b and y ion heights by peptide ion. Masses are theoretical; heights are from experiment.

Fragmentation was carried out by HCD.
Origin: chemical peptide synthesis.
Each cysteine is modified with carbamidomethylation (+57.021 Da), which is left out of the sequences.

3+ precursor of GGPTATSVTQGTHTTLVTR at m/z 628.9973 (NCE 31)
751.402(100) y(14)(2+) / 607.828(60) y(11)(2+) /
786.921(60) y(15)(2+) / 700.878(53) y(13)(2+) /
985.543(51) y(9) / 690.414(34) y(6) /
827.473(29) y(7) / 657.362(28) y(12)(2+) /
1214.649(28) y(11) / 837.444(27) y(16)(2+) /
1113.601(21) y(10) / 589.367(18) y(5) /
384.188(15) b(5) / 212.103(14) b(3) /
276.167(14) y(2) / 313.151(12) b(4) /
928.521(12) y(8) / 175.119(11) y(1) /
375.235(11) y(3) / 414.240(10) y(7)(2+) /
493.275(10) y(9)(2+) / 557.304(10) y(10)(2+) /
488.319(8) y(4) / 464.764(3) y(8)(2+) /
885.971(3) y(17)(2+) / 1400.749(3) y(13) /
115.050(2) b(2) / 485.235(2) b(6) /
1313.717(2) y(12) / 572.267(1) b(7) /
671.336(1) b(8)

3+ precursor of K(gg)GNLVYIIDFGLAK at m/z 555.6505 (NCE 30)
763.435(100) y(7) / 789.425(79) b(6) /
626.362(70) b(5) / 650.351(67) y(6) /
527.294(64) b(4) / 1039.582(45) y(9) /
535.324(37) y(5) / 876.519(37) y(8) /
902.509(24) b(7) / 388.255(11) y(4) /
414.210(9) b(3) / 218.150(8) y(2) /
382.221(6) y(7)(2+) / 331.234(4) y(3) /
395.216(4) b(6)(2+) / 147.113(3) y(1) /
313.685(3) b(5)(2+) / 300.167(2) b(2) /
451.758(2) b(7)(2+) / 520.295(2) y(9)(2+) /
264.150(1) b(4)(2+) / 438.763(1) y(8)(2+)

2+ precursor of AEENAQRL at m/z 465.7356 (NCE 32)
730.384(100) y(6) / 601.342(55) y(5) /
201.087(48) b(2) / 487.299(29) y(4) /
416.262(22) y(3) / 288.203(19) y(2) /
859.427(5) y(7) / 132.102(4) y(1) /
330.130(4) b(3)

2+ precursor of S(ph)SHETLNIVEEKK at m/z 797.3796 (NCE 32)
1202.663(100) y(10) / 1073.620(56) y(9) /
670.364(39) y(11)(2+) / 275.208(38) y(2) /
533.293(35) y(4) / 404.250(25) y(3) /
632.361(25) y(5) / 859.488(25) y(7) /
972.572(19) y(8) / 147.113(18) y(1) /
962.398(11) b(8) / 392.097(10) b(3) /
713.880(10) y(12)(2+) / 745.445(8) y(6) /
521.139(7) b(4) / 849.314(7) b(7) /
1061.466(6) b(9) / 622.187(5) b(5) /
735.271(3) b(6)

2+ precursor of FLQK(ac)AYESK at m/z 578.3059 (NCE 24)
895.452(100) y(7) / 448.230(60) y(7)(2+) /
767.393(56) y(6) / 261.160(40) b(2) /
597.288(35) y(5) / 504.772(31) y(8)(2+) /
234.145(24) y(2) / 526.251(21) y(4) /
389.218(16) b(3) / 363.187(13) y(3) /
559.324(12) b(4) / 1008.536(11) y(8) /
630.361(9) b(5) / 922.467(7) b(7) /
793.424(6) b(6) / 147.113(5) y(1)

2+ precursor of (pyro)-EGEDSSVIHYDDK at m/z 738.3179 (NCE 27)
677.289(100) y(5) / 262.140(75) y(2) /
790.373(61) y(6) / 540.230(51) y(4) /
1214.496(50) b(11) / 500.162(41) b(5) /
532.256(40) y(9)(2+) / 413.130(34) b(4) /
976.473(27) y(8) / 936.406(25) b(9) /
377.167(23) y(3) / 889.441(21) y(7) /
147.113(20) y(1) / 589.770(14) y(10)(2+) /
1063.505(14) y(9) / 1329.523(12) b(12) /
298.103(10) b(3) / 686.263(9) b(7) /
1099.469(9) b(10) / 587.194(7) b(6) /
799.347(7) b(8) / 488.740(5) y(8)(2+) /
1178.532(4) y(10) / 169.061(3) b(2) /
654.291(3) y(11)(2+) / 445.224(2) y(7)(2+)

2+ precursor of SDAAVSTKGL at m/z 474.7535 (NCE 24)
505.298(100) y(5) / 604.366(74) y(6) /
274.103(64) b(3) / 345.140(62) b(4) /
203.066(40) b(2) / 675.404(34) y(7) /
444.209(27) b(5) / 746.441(26) y(8) /
418.266(12) y(4) / 373.724(10) y(8)(2+) /
189.123(8) y(2) / 317.218(8) y(3) /
132.102(4) y(1) / 302.687(4) y(6)(2+) /
817.405(4) b(9) / 531.241(3) b(6) /
760.384(2) b(8) / 409.206(1) b(9)(2+) /
861.468(1) y(9)

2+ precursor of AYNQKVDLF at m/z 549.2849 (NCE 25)
863.462(100) y(7) / 166.086(98) y(1) /
932.484(63) b(8) / 819.400(54) b(7) /
235.108(38) b(2) / 279.170(19) y(2) /
621.361(19) y(5) / 749.419(19) y(6) /
432.235(17) y(7)(2+) / 513.766(15) y(8)(2+) /
410.203(13) b(7)(2+) / 704.373(13) b(6) /
466.745(10) b(8)(2+) / 349.151(8) b(3) /
477.209(8) b(4) / 605.304(5) b(5) /
394.197(4) y(3) / 1026.526(3) y(8) /
493.266(2) y(4)

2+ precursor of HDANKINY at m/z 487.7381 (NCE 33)
253.093(100) b(2) / 566.268(84) b(5) /
438.173(60) b(4) / 296.124(58) y(2) /
182.081(49) y(1) / 326.177(45) y(5)(2+) /
340.180(45) b(6)(2+) / 679.352(42) b(6) /
397.201(26) b(7)(2+) / 324.130(21) b(3) /
837.410(20) y(7) / 651.346(18) y(5) /
722.383(14) y(6) / 537.303(6) y(4) /
793.395(6) b(7) / 409.208(3) y(3)

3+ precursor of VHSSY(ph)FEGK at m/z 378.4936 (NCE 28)
204.134(100) y(2) / 237.135(66) b(2) /
333.177(66) y(3) / 147.113(42) y(1) /
654.228(38) b(5) / 480.245(31) y(4) /
324.167(25) b(3) / 411.199(23) b(4) /
801.297(7) b(6)

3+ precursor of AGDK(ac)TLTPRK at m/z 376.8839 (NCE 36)
400.267(100) y(3) / 501.314(58) y(4) /
715.446(55) y(6) / 614.398(47) y(5) /
129.066(16) b(2) / 147.113(7) y(1) /
303.214(7) y(2) / 515.246(6) b(5) /
200.637(5) y(3)(2+) / 414.198(5) b(4) /
244.093(4) b(3) / 443.279(4) y(7)(2+) /
885.552(3) y(7) / 251.161(1) y(4)(2+) /
529.304(1) y(9)(2+)

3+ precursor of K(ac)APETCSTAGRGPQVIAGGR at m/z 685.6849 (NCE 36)
907.452(100) y(18)(2+) / 794.405(43) y(16)(2+) /
858.926(18) y(17)(2+) / 743.881(15) y(15)(2+) /
663.865(14) y(14)(2+) / 242.150(8) b(2) /
620.349(6) y(13)(2+) / 854.484(6) y(9) /
942.971(6) y(19)(2+) / 569.826(4) y(12)(2+) /
175.119(3) y(1) / 360.199(3) y(4) /
473.283(3) y(5) / 534.307(2) y(11)(2+) /
289.162(1) y(3) / 797.463(1) y(8)

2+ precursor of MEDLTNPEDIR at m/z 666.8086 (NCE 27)
629.325(100) y(5) / 844.416(79) y(7) /
376.117(76) b(3) / 1072.527(61) y(9) /
743.368(56) y(6) / 261.090(38) b(2) /
288.203(37) y(2) / 957.500(20) y(8) /
489.201(11) b(4) / 1201.570(11) y(10) /
590.249(9) b(5) / 403.230(8) y(3) /
175.119(7) y(1) / 704.292(7) b(6) /
532.273(4) y(4) / 601.288(2) y(10)(2+)